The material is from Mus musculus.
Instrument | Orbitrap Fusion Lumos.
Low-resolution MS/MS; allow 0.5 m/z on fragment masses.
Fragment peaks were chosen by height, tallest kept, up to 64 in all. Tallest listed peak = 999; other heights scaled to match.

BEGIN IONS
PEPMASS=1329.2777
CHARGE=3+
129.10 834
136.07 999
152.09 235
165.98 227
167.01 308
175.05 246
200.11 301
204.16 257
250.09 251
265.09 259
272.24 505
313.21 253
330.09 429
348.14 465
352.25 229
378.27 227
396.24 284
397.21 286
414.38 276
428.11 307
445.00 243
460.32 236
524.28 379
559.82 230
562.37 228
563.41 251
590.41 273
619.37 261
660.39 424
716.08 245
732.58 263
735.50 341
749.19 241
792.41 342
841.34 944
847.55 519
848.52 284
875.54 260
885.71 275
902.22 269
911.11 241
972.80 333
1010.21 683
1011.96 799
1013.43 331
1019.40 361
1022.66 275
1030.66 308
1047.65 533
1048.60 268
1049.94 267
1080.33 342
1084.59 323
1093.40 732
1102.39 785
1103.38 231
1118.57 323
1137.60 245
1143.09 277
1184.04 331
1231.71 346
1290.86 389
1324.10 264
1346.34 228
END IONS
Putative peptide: no reliable match